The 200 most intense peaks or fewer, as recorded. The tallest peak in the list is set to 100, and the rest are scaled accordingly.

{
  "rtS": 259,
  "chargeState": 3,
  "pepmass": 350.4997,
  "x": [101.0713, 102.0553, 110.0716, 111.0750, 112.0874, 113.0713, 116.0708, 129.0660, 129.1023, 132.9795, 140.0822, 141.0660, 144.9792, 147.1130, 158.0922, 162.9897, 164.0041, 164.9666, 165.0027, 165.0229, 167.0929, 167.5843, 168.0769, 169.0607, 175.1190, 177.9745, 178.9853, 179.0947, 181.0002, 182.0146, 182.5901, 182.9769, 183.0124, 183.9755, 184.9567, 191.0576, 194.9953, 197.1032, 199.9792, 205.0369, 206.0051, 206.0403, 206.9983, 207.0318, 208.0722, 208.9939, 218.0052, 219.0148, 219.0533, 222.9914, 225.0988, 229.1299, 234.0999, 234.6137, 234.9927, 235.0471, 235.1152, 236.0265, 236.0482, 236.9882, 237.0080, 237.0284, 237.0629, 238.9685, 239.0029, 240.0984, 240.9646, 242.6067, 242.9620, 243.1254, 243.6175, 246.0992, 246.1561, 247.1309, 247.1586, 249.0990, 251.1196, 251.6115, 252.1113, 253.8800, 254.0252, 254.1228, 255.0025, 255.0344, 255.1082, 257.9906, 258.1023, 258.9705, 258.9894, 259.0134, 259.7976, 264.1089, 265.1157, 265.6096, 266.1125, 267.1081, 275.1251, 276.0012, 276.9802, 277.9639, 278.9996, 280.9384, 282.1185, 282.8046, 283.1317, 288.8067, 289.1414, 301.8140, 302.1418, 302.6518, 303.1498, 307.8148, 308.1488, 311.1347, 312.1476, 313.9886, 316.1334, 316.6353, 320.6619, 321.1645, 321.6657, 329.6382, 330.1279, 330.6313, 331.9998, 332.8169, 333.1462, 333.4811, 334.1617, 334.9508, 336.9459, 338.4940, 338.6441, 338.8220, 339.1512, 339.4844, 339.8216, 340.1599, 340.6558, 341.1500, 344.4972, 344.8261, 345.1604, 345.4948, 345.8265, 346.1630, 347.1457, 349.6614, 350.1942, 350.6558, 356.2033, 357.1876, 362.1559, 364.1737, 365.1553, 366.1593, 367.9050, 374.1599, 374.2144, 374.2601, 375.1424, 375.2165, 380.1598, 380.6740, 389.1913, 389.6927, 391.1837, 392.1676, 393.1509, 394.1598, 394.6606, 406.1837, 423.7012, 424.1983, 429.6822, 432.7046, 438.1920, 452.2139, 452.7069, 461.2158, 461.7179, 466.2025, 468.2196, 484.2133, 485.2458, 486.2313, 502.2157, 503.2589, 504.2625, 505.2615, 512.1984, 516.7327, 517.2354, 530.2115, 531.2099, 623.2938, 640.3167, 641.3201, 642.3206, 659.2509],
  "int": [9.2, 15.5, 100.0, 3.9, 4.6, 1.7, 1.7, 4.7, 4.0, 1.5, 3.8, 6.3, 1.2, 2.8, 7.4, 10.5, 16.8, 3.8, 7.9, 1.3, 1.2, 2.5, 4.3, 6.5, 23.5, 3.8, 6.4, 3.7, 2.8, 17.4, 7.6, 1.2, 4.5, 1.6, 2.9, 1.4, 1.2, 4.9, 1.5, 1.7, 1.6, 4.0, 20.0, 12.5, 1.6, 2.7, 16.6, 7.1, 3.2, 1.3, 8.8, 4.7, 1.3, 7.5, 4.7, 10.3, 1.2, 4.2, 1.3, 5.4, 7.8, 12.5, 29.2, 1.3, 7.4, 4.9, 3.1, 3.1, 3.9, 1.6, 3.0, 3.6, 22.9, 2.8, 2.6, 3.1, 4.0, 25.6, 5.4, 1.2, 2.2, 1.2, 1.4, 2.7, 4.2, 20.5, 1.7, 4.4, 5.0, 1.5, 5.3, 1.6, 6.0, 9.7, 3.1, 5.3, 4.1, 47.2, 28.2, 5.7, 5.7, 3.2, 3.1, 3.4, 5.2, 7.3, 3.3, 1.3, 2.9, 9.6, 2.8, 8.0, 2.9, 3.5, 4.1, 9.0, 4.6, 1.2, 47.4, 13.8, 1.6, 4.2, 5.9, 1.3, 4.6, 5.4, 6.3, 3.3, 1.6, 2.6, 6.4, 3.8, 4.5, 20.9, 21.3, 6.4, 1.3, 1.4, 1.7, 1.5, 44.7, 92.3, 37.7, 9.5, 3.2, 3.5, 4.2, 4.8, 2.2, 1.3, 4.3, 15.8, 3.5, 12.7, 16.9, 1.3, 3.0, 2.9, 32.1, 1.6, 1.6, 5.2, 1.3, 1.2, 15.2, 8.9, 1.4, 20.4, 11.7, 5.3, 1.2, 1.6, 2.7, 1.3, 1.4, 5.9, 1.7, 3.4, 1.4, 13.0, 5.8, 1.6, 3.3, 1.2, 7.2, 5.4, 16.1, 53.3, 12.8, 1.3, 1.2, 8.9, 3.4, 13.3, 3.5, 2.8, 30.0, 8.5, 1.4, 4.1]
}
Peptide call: QGSHHEQAR - 99%
Elemental formula: C41H64N18O15
Matched intensity: 55%
Cleavages seen: 8 of 8
Ion assignments:
175.1190: y1 +R
246.1561: y2 +A
374.2144: y3 +Q
503.2589: y4 +E
640.3167: y5 +H
320.6619: y5++
389.1913: y6++ +H
259.7976: y6+++
432.7046: y7++ +S
288.8067: y7+++
461.2158: y8++ +G
307.8148: y8+++
338.6441: b6++
438.1920: b8++ +QA
229.1299: y2-NH3
356.2033: y3-H2O
357.1876: y3-NH3
485.2458: y4-H2O
486.2313: y4-NH3
243.1254: y4-H2O++
243.6175: y4-NH3++
623.2938: y5-NH3
312.1476: y5-NH3++
380.6740: y6-NH3++
423.7012: y7-H2O++
452.2139: y8-H2O++
452.7069: y8-NH3++
168.0769: b2-H2O
169.0607: b2-NH3
255.1082: b3-H2O
392.1676: b4-H2O
393.1509: b4-NH3
530.2115: b5-NH3
265.1157: b5-H2O++
265.6096: b5-NH3++
659.2509: b6-NH3
329.6382: b6-H2O++
330.1279: b6-NH3++
394.1598: b7-NH3++
429.6822: b8-NH3++
101.0713: a1
158.0922: a2
344.4972: p-H2O+++
344.8261: p-NH3+++
197.1032: SH-CO internal
225.0988: SH internal
247.1309: HH-CO internal
249.0990: HE-H2O internal
264.1089: GSH-H2O internal
267.1081: HE internal
275.1251: HH internal
282.1185: GSH internal
362.1559: SHH internal
466.2025: HEQA internal
102.0553: immonium E
110.0716: immonium H
112.0874: immonium R-NH3
111.0750: immonium H iso1
247.1586: y2 iso1
266.1125: b5-NH3++ iso1
289.1414: y7+++ iso1
308.1488: y8+++ iso1
321.1645: y5++ iso1
321.6657: y5++ iso2
330.6313: b6-NH3++ iso1
345.1604: p-NH3+++ iso1
345.4948: p-NH3+++ iso2
345.8265: p-NH3+++ iso3
375.2165: y3 iso1
389.6927: y6++ iso1
394.6606: b7-NH3++ iso1
461.7179: y8++ iso1
504.2625: y4 iso1
505.2615: y4 iso2
531.2099: b5-NH3 iso1
641.3201: y5 iso1
642.3206: y5 iso2

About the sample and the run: The sample derives from Homo sapiens. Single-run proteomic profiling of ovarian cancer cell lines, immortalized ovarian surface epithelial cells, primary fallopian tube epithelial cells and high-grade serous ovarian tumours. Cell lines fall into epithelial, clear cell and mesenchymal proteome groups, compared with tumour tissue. Experimental condition: material: cell line; strain: OVISE. The digestion used trypsin. MS/MS fragmentation: HCD.